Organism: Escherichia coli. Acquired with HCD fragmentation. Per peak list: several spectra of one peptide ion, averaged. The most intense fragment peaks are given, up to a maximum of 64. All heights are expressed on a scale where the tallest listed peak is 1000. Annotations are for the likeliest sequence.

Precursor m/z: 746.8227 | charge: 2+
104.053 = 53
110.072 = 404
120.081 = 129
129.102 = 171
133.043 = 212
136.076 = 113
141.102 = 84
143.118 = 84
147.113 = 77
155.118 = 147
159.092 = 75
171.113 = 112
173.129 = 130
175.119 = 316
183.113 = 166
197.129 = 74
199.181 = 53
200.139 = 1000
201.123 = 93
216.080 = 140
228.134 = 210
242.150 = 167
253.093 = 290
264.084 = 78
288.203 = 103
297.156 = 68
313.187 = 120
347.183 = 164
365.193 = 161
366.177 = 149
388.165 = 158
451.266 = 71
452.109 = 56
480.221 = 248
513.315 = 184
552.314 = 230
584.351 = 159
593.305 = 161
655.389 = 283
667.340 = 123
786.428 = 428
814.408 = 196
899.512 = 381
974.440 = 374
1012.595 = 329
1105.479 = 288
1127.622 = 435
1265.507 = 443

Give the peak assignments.
175.119,y(1)
288.203,y(2)
451.266,y(3)
552.314,y(4)
667.340,y(5)
814.408,y(6)
974.440,y(7)
1105.479,y(8)
1265.507,y(9)
228.134,b(2)
388.165,b(3)
200.139,a(2)
452.109,int(C(cam)MC(cam))
104.053,Imm-M
120.081,Imm-F
133.043,Imm-C(cam)
136.076,Imm-Y

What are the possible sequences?
NIC(cam)MC(cam)FDTYLR
Match confidence: 99%